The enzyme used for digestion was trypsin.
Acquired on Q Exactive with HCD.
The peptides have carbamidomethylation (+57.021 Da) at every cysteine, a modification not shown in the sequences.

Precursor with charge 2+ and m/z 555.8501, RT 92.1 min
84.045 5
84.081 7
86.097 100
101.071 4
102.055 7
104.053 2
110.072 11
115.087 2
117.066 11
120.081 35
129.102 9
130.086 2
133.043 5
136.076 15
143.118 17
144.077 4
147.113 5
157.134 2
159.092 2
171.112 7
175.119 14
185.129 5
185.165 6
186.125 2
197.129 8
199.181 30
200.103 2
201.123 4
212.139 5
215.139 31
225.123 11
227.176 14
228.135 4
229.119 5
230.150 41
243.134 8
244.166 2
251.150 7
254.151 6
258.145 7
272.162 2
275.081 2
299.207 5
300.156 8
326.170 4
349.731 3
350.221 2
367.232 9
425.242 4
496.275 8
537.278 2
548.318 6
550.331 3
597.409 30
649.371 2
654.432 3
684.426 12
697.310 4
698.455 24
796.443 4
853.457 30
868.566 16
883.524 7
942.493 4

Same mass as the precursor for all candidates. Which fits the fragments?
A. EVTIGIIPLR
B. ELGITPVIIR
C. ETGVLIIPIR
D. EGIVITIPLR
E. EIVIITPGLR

The answer is B.

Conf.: confident
Fragment annotation:
84.05 Imm-E-H2O
86.10 Imm-L/I
102.06 a1
143.12 int. LG-CO
171.11 int. LG
175.12 y1
197.13 int. PV
199.18 int. II-CO
215.14 a2
225.12 b2-H2O
227.18 int. II
243.13 b2
272.16 a3
299.21 y5++
300.16 b3
349.73 y6++
496.28 b5-H2O
597.41 y5
698.46 y6
868.57 y8